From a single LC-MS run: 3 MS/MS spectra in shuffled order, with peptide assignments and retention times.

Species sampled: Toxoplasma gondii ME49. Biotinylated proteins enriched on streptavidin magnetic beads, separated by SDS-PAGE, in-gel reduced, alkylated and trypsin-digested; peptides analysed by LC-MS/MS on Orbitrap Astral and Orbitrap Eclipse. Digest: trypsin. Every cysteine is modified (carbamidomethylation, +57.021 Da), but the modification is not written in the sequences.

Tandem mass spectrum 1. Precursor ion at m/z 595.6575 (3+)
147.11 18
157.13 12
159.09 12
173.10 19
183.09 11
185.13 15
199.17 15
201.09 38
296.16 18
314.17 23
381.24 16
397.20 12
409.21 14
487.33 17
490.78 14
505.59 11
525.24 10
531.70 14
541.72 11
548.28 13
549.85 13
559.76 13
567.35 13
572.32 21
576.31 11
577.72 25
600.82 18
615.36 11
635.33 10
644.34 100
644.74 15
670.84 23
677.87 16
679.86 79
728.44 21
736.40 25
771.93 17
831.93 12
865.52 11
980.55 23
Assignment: EALLASGYN[Deamidated]HLQGLGLK
Match confidence: 98%
Other contenders: none
Peak annotations: y12²⁺ 644.34; y13²⁺ 679.86; b2 201.09; y14²⁺ 736.40; b3 314.17; y9 980.55; y10²⁺ 572.32; b3-H2O 296.16; y11²⁺ 600.82; y9²⁺ 490.78; y8 865.52; y12-H2O²⁺ 635.33
Eluted at 56.4 min

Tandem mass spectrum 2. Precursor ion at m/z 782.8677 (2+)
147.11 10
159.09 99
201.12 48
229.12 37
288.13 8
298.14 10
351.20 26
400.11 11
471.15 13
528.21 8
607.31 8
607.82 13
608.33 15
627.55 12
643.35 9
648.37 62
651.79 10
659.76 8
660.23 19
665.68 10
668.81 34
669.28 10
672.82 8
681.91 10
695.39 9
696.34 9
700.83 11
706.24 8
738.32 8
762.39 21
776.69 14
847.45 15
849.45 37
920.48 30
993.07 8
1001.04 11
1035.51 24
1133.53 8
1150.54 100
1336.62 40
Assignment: VEWN[Deamidated]DASNPSLGFK
Match confidence: 99%
Other contenders: none
Peak annotations: y11 1150.54; imm W 159.09; y6 648.37; a2 201.12; y12 1336.62; y8 849.45; b2 229.12; y12²⁺ 668.81; y9 920.48; y3 351.20; y10 1035.51; y1 147.11
Eluted at 53.0 min

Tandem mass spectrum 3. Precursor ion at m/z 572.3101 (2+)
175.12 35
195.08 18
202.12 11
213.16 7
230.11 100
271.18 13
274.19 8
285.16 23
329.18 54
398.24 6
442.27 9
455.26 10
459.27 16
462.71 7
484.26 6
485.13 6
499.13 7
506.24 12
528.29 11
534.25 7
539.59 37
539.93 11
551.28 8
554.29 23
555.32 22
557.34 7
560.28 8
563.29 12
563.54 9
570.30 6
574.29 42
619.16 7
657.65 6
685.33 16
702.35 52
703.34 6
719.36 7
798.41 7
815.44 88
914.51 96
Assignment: TQVLQN[Deamidated]GQVR
Match confidence: 99%
Other contenders: none
Peak annotations: b2 230.11; y8 914.51; y7 815.44; b3 329.18; y6 702.35; y5 574.29; y1 175.12; int(GQV) 285.16; y4 459.27; y6-NH3 685.33; a2 202.12; b4 442.27; y2 274.19; int(VL) 213.16; y7-NH3 798.41
Eluted at 19.3 min